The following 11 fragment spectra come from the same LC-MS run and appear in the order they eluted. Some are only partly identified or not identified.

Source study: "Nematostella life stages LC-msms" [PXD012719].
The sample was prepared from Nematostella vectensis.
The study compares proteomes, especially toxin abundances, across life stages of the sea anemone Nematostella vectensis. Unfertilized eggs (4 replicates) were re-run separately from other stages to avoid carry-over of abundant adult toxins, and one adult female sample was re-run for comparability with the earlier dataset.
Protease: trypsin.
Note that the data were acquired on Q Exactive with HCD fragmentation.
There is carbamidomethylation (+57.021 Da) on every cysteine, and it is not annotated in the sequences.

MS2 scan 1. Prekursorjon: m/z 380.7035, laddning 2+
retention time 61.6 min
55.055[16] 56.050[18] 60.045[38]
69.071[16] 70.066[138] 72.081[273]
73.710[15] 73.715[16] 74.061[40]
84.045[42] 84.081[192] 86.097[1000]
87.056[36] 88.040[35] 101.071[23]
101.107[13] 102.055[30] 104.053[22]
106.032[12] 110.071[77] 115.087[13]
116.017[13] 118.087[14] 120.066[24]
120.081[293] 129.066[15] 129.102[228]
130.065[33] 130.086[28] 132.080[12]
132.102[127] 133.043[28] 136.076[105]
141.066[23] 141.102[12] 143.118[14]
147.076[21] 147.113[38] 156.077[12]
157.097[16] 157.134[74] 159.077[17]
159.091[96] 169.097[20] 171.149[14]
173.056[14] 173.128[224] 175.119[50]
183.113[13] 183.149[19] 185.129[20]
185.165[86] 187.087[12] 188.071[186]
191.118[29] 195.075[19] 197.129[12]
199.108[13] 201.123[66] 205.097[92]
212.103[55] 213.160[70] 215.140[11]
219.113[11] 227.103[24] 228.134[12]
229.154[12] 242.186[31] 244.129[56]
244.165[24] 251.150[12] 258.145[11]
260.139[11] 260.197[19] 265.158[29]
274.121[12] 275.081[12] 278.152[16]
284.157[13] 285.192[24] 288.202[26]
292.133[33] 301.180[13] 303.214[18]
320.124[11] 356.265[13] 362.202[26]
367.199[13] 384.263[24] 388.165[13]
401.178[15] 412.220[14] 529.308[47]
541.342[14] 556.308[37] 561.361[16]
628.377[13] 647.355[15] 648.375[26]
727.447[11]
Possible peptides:
1. KGVVGDW, outside chance
Fragment annotation:
205.097 → y1
320.124 → y2
285.192 → b3
384.263 → b4
556.308 → b6
187.087 → y1-H2O
169.097 → b2-NH3
101.107 → a1
356.265 → a4
72.081 → imm(V)
84.081 → imm(K-NH3)
88.040 → imm(D)
159.091 → imm(W)

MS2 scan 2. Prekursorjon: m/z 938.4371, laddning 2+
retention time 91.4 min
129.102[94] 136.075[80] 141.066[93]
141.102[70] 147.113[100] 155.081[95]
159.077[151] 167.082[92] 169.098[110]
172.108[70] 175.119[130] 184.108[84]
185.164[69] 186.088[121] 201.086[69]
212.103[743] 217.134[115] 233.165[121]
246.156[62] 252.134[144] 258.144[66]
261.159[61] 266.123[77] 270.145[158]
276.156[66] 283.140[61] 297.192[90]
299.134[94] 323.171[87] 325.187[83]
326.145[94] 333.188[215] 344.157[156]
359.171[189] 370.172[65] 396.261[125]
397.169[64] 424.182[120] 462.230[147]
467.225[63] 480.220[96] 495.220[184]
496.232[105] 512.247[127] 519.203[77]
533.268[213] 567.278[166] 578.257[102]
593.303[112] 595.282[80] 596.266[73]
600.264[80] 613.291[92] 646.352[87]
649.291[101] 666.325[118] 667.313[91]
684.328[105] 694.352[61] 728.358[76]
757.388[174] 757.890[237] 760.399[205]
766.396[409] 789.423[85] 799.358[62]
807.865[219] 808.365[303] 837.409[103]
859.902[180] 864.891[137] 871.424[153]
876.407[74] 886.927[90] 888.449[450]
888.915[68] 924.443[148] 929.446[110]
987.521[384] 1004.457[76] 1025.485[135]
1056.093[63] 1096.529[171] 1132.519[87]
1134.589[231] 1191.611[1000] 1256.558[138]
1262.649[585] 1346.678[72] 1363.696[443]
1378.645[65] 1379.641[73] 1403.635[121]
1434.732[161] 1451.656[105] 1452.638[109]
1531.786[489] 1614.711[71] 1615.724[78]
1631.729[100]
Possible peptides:
1. LFPNFCATSGNVYQEK picked at isotope +1, favoured
2. LFPN(deam)FCATSGNVYQEK, outside chance
Either deamidation, or the instrument picked a heavier isotope.
Fragment annotation for the leading candidate:
147.113 → y1
276.156 → y2
567.278 → y4
837.409 → y7
924.443 → y8
1025.485 → y9
1096.529 → y10
1256.558 → y11
1403.635 → y12
1614.711 → y14
807.865 → y14^2
261.159 → b2
129.102 → y1-H2O
258.144 → y2-H2O
799.358 → y14-NH3^2
233.165 → a2
136.075 → imm(Y)
808.365 → y14^2 iso1
1615.724 → y14 iso1

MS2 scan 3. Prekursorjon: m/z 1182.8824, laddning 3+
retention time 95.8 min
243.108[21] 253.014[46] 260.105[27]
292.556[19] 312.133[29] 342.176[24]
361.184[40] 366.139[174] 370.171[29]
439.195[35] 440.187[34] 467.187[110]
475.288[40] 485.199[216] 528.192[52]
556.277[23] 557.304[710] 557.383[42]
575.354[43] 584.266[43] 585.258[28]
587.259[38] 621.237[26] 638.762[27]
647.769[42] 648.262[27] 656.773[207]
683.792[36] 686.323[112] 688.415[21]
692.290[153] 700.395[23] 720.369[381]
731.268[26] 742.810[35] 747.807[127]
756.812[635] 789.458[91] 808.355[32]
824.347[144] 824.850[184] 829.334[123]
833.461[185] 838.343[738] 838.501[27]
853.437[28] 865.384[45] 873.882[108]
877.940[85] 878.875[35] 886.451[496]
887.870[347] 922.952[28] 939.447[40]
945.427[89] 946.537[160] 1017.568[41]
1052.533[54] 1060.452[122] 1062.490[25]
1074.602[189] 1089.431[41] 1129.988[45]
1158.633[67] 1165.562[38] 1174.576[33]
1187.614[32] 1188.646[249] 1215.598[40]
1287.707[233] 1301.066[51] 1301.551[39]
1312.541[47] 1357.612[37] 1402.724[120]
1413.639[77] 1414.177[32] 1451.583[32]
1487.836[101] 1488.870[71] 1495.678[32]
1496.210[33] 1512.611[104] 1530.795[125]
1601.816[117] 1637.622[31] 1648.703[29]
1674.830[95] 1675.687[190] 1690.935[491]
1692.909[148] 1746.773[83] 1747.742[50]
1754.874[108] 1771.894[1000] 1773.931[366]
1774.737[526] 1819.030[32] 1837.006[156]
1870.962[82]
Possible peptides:
1. HSSQFVCVDHDAEYVPGSGADVNGALLYPVEGR picked at isotope +1, secure
Fragment annotation:
361.184 → y3
557.304 → y5
720.369 → y6
833.461 → y7
946.537 → y8
1017.568 → y9
1074.602 → y10
1188.646 → y11
1287.707 → y12
1402.724 → y13
1530.795 → y15
1674.830 → y17
1771.894 → y18
886.451 → y18^2
1870.962 → y19
312.133 → b3
440.187 → b4
587.259 → b5
686.323 → b6
945.427 → b8
1060.452 → b9
1312.541 → b11
656.773 → b11^2
692.290 → b12^2
1512.611 → b13
756.812 → b13^2
1675.687 → b14
838.343 → b14^2
1774.737 → b15
887.870 → b15^2
1129.988 → b21^2
1413.639 → b27^2
1754.874 → y18-NH3
877.940 → y18-NH3^2
829.334 → b7-NH3
647.769 → b11-H2O^2
648.262 → b11-NH3^2
747.807 → b13-H2O^2
878.875 → b15-H2O^2
243.108 → int. NGA
260.105 → int. VC
342.176 → int. VNGA
370.171 → int. PGSGA
467.187 → int. VDHD
485.199 → int. PGSGAD

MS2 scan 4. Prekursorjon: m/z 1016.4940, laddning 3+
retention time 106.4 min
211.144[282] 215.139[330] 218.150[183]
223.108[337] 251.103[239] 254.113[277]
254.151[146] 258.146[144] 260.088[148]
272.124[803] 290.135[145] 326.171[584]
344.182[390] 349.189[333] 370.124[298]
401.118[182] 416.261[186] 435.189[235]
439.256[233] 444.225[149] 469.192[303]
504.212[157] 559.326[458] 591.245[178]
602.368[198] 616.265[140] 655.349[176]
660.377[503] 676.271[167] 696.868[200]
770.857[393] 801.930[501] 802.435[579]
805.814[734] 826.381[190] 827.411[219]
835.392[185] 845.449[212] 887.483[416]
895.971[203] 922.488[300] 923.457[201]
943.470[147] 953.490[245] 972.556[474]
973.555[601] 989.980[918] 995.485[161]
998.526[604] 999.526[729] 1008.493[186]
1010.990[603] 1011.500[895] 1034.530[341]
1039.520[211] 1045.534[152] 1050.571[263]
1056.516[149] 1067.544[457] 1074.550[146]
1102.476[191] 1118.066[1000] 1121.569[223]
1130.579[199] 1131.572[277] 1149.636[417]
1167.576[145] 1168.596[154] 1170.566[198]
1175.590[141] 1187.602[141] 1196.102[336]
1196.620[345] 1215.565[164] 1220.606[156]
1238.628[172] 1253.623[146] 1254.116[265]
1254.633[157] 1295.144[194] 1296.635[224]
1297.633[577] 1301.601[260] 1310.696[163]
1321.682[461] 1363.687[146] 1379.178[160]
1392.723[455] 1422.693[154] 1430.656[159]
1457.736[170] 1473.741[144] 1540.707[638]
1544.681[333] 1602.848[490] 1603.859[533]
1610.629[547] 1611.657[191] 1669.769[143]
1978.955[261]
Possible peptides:
1. TTSYSDGVTIDDTSPIAGDVKFDTPIMAK picked at isotope +2, secure
Fragment annotation:
218.150 → y2
349.189 → y3
559.326 → y5
660.377 → y6
1050.571 → y9
1149.636 → y10
1321.682 → y12
1392.723 → y13
696.868 → y13^2
1602.848 → y15
801.930 → y15^2
845.449 → y16^2
895.971 → y17^2
953.490 → y18^2
1010.990 → y19^2
1067.544 → y20^2
1118.066 → y21^2
1196.102 → y23^2
1253.623 → y24^2
290.135 → b3
1187.602 → y23-NH3^2
272.124 → b3-H2O
435.189 → b4-H2O
258.146 → int. GVT
260.088 → int. SDG
802.435 → y15^2 iso1
1011.500 → y19^2 iso1
1254.116 → y24^2 iso1
1603.859 → y15 iso1

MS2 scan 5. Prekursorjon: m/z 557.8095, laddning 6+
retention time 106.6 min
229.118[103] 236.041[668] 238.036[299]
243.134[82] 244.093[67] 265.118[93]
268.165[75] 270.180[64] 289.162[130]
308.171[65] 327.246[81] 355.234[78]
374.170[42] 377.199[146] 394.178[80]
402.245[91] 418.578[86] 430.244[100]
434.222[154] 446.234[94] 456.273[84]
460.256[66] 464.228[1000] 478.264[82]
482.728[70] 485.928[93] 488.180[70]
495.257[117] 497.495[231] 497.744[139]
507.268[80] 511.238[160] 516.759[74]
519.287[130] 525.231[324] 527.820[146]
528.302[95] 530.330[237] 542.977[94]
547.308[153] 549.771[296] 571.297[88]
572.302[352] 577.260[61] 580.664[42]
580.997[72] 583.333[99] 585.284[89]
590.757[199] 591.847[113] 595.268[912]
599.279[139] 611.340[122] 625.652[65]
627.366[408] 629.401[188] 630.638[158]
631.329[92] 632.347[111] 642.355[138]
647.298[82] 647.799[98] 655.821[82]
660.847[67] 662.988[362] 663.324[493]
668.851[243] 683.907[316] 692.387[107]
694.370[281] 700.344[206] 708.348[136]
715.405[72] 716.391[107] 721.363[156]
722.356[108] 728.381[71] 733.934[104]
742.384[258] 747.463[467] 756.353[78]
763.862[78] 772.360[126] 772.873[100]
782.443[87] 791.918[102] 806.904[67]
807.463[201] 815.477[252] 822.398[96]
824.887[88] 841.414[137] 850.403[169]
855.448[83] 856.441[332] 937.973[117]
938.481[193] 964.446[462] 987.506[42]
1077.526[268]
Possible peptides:
1. SRPREPVKEAADFVEYVLAQGHLPHLKPR picked at isotope +2, probable
Fragment annotation:
747.463 → y6
527.820 → y9^2
591.847 → y10^2
627.366 → y11^2
418.578 → y11^3
683.907 → y12^2
456.273 → y12^3
611.340 → b11^2
668.851 → b12^2
446.234 → b12^3
742.384 → b13^2
495.257 → b13^3
791.918 → b14^2
856.441 → b15^2
571.297 → b15^3
937.973 → b16^2
625.652 → b16^3
987.506 → b17^2
583.333 → y10-NH3^2
938.481 → b16^2 iso1

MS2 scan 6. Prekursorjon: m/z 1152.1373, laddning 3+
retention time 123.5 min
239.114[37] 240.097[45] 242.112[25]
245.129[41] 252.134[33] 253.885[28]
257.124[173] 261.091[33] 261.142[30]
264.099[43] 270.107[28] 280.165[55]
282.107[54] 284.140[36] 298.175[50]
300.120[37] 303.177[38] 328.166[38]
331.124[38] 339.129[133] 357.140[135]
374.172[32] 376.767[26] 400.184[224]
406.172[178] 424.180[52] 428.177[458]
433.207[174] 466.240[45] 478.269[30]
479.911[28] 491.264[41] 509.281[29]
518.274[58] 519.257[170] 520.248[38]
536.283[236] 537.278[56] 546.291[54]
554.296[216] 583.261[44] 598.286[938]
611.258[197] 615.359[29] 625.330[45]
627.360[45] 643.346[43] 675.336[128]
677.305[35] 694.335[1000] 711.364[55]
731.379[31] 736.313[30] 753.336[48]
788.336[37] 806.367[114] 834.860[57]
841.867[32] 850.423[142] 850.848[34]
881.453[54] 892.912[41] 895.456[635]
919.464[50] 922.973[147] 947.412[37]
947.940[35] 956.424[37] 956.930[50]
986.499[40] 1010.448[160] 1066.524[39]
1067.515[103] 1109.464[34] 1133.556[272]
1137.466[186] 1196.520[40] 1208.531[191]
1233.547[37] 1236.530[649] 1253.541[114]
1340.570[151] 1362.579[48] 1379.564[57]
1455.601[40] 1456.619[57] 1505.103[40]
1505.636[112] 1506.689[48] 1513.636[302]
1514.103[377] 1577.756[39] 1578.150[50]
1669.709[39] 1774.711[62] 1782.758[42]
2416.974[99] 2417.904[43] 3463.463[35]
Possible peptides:
1. DPSGAPGDGFHPWWGDFGDDSGGECGVPMYQR picked at isotope +1, probable
Fragment annotation:
303.177 → y2
466.240 → y3
694.335 → y5
850.423 → y7
1010.448 → y8
1196.520 → y10
1253.541 → y11
1340.570 → y12
1455.601 → y13
1774.711 → y16
300.120 → b3
357.140 → b4
428.177 → b5
677.305 → y5-NH3
1505.103 → y27-NH3^2
282.107 → b3-H2O
339.129 → b4-H2O
400.184 → a5
242.112 → int. PSG
270.107 → int. PGD
328.166 → int. VPM
331.124 → int. SGGE
611.258 → int. PGDGFH

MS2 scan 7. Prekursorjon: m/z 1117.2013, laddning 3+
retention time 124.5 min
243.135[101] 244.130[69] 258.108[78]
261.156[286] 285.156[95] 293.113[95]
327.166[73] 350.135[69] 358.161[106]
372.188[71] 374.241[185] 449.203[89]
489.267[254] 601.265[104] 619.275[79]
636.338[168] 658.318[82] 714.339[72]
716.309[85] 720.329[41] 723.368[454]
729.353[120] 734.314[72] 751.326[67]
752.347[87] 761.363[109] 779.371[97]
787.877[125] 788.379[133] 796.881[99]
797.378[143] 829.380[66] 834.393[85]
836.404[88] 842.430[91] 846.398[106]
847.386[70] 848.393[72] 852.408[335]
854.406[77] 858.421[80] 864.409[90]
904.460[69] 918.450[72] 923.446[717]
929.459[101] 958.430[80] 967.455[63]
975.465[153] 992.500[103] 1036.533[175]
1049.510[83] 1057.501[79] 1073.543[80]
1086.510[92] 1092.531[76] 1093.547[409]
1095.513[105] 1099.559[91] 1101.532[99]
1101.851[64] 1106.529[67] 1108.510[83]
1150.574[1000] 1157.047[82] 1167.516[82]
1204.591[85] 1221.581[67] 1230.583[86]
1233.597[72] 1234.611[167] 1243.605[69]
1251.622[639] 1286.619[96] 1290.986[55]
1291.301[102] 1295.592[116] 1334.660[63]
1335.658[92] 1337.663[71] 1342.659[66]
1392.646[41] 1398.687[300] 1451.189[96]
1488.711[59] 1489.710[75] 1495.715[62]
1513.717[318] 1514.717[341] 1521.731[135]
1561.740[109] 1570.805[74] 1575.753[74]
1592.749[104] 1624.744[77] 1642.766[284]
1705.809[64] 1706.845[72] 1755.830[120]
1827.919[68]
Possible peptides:
1. LNGSYESLKGGQTGEALEDFTGGLAESFDLNK picked at isotope +2, secure
Fragment annotation:
261.156 → y2
374.241 → y3
489.267 → y4
636.338 → y5
723.368 → y6
852.408 → y7
923.446 → y8
1036.533 → y9
1093.547 → y10
1150.574 → y11
1251.622 → y12
1398.687 → y13
1513.717 → y14
1642.766 → y15
1755.830 → y16
1057.501 → y20^2
1342.659 → y26^2
1488.711 → y28^2
285.156 → b3
372.188 → b4
751.326 → b7
864.409 → b8
992.500 → b9
1234.611 → b12
1335.658 → b13
1521.731 → b15
761.363 → b15^2
1592.749 → b16
796.881 → b16^2
975.465 → b19^2
244.130 → y2-NH3
834.393 → y7-H2O
1233.597 → y12-H2O
1495.715 → y14-H2O
1624.744 → y15-H2O
846.398 → b8-H2O
847.386 → b8-NH3
787.877 → b16-H2O^2
243.135 → int. LE
258.108 → int. GEA
293.113 → int. YE
350.135 → int. SFD
358.161 → int. LED
788.379 → b16-H2O^2 iso1
797.378 → b16^2 iso1
848.393 → b8-NH3 iso1
1514.717 → y14 iso1

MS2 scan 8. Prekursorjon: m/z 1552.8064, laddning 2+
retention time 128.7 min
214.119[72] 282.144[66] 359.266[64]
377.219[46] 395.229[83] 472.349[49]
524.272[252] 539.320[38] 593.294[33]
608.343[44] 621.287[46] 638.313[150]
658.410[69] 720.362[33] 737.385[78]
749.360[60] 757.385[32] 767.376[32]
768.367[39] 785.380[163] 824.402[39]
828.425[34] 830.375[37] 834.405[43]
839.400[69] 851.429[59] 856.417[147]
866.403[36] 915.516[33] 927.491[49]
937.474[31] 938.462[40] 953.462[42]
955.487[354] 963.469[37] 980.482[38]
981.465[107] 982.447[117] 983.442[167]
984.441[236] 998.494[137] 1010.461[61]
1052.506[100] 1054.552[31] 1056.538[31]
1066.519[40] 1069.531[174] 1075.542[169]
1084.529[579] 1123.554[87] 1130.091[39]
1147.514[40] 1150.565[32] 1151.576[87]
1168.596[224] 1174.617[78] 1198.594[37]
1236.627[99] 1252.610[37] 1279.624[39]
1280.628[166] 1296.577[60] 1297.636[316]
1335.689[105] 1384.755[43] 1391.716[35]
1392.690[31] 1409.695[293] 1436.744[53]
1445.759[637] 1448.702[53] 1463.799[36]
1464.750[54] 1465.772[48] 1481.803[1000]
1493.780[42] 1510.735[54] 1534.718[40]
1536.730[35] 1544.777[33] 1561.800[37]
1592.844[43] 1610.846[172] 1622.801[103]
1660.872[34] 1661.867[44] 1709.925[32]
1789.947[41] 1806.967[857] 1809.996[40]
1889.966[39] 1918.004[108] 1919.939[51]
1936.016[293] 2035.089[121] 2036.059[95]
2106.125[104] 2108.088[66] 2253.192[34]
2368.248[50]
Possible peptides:
1. VNPPSLENFAVEPVEPPLVCEQGEILVK picked at isotope +1, secure
Fragment annotation:
359.266 → y3
472.349 → y4
658.410 → y6
915.516 → y8
1075.542 → y9
1174.617 → y10
1384.755 → y12
1481.803 → y13
1610.846 → y14
1709.925 → y15
1806.967 → y16
1936.016 → y17
2035.089 → y18
2106.125 → y19
2253.192 → y20
1445.759 → y26^2
214.119 → b2
608.343 → b6
737.385 → b7
851.429 → b8
998.494 → b9
1069.531 → b10
1168.596 → b11
1297.636 → b12
1493.780 → b14
1622.801 → b15
1463.799 → y13-H2O
1592.844 → y14-H2O
1789.947 → y16-NH3
1918.004 → y17-H2O
1436.744 → y26-H2O^2
720.362 → b7-NH3
834.405 → b8-NH3
980.482 → b9-H2O
981.465 → b9-NH3
1052.506 → b10-NH3
1151.576 → b11-NH3
1279.624 → b12-H2O
1280.628 → b12-NH3
1465.772 → a14
282.144 → int. PPS
395.229 → int. PPSL
524.272 → int. PPSLE
638.313 → int. PPSLEN

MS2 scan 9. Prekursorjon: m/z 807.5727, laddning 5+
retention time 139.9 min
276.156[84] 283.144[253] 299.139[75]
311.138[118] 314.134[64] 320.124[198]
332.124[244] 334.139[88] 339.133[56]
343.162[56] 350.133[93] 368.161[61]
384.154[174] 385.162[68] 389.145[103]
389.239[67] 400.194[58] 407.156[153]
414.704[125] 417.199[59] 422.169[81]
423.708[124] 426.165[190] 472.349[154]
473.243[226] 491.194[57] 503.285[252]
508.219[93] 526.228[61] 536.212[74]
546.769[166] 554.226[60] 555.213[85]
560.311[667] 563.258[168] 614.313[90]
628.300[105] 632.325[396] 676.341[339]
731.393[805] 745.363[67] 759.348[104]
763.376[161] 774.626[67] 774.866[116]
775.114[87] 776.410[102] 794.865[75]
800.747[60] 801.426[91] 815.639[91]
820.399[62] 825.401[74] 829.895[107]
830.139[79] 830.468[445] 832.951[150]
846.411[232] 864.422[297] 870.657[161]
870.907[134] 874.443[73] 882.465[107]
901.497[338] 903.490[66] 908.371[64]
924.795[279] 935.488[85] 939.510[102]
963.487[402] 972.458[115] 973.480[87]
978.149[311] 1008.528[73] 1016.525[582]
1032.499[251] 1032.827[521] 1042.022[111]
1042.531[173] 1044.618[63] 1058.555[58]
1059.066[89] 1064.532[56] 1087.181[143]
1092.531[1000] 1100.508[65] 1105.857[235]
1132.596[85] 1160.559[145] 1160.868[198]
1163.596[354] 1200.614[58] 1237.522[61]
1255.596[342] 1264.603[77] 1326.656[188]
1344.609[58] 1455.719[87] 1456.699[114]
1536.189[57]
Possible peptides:
1. GFDSFYGYYCGAEDHFTHNVLGFLDFRDNDLIVK picked at isotope +2, favoured
2. GFDSFYGYYCGAEDHFTHN(deam)VLGFLDFRDNDLIVK picked at isotope +1, outside chance
Either deamidation, or the instrument picked a heavier isotope.
Fragment annotation for the leading candidate:
472.349 → y4
560.311 → y9^2
776.410 → y13^2
832.951 → y14^2
939.510 → y16^2
1058.555 → y18^2
1200.614 → y20^2
800.747 → y20^3
924.795 → y24^3
978.149 → y25^3
1032.499 → y26^3
1105.857 → y28^3
320.124 → b3
407.156 → b4
554.226 → b5
389.145 → b4-H2O
536.212 → b5-H2O
526.228 → a5
1344.609 → parent^3
1032.827 → y26^3 iso1
1059.066 → y18^2 iso1

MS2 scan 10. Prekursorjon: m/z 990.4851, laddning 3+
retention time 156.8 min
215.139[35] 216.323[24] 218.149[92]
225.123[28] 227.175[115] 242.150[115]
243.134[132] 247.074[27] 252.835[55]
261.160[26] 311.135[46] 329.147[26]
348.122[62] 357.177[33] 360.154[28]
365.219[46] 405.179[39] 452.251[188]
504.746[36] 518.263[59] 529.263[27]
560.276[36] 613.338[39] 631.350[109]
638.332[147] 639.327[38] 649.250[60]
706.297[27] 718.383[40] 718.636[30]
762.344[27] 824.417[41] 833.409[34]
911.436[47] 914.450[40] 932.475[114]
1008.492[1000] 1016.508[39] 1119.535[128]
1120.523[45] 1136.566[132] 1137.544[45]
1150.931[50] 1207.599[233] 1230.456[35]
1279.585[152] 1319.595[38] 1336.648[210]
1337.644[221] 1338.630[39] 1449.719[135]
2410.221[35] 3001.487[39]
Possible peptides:
1. LISSMVSDVTMDLQIEAQPSWWSFAK, secure
Fragment annotation:
218.149 → y2
365.219 → y3
452.251 → y4
638.332 → y5
824.417 → y6
911.436 → y7
1008.492 → y8
504.746 → y8^2
1136.566 → y9
1207.599 → y10
1336.648 → y11
1449.719 → y12
227.175 → b2
631.350 → b6
718.383 → b7
833.409 → b8
932.475 → b9
1279.585 → b12
1119.535 → y9-NH3
560.276 → y9-NH3^2
1319.595 → y11-NH3
613.338 → b6-H2O
914.450 → b9-H2O
215.139 → int. IE-CO
225.123 → int. IE-H2O
242.150 → int. LQ
243.134 → int. IE
247.074 → int. MD
311.135 → int. EAQ-H2O
329.147 → int. EAQ
348.122 → int. TMD
357.177 → int. DLQ
405.179 → int. SSMV
1337.644 → y11 iso1

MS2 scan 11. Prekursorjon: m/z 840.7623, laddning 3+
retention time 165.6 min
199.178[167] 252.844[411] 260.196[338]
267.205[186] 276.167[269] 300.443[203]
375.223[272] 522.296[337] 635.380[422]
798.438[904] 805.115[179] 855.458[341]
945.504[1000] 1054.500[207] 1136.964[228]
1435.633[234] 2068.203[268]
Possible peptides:
1. LGNQLLTDLVDDNYFYLFDLK picked at isotope +1, probable
Fragment annotation:
260.196 → y2
375.223 → y3
522.296 → y4
635.380 → y5
798.438 → y6
945.504 → y7
855.458 → b8
1435.633 → y11-NH3